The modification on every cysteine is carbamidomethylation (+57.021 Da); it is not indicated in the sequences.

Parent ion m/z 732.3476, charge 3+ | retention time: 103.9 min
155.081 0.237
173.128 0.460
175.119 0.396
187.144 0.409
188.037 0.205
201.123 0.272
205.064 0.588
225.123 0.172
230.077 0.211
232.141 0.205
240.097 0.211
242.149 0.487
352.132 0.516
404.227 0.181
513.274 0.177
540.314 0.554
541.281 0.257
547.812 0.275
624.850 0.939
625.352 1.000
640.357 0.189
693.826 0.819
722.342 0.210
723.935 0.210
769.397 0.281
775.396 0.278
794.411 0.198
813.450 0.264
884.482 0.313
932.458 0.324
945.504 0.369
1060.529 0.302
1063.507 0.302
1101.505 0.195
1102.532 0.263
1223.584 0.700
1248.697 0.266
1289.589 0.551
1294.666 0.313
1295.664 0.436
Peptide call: GM[Oxidation]FLISSGPPEMYEVHAASR, 99%
Mods: oxidation on M2 | Molecular formula: C96H147N25O30S2 | Precursor error: +1.0 ppm | From protein: Rho guanine nucleotide exchange factor 2 (Arhgef2, Q60875) | Residues: 538-557 | Taxon: Mus musculus | Residues whose order the peaks leave open: G1-M2, L4-S7, P10-E11, A17-S19
Annotated peaks:
| m/z | ion |
|---|---|
| 693.83 | y12++ |
| 205.06 | b2 |
| 1289.59 | y11 |
| 352.13 | b3 |
| 175.12 | y1 |
| 932.46 | y8 |
| 1063.51 | y9 |
| 769.40 | y7 |
| 541.28 | y5 |
| 722.34 | y13++ |
| 640.36 | y6 |
| 404.23 | y4 |

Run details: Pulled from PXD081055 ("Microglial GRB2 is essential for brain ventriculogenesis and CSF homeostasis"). The sample comes from Mus musculus. Sample conditions: material: whole brain; genotype: microglia-specific Grb2 knockout (Cx3cr1-Cre Grb2 fl/fl); health: hydrocephalus. The protein sample was treated with trypsin for digestion. The instrument in this experiment was Q Exactive Plus; ions were fragmented by HCD.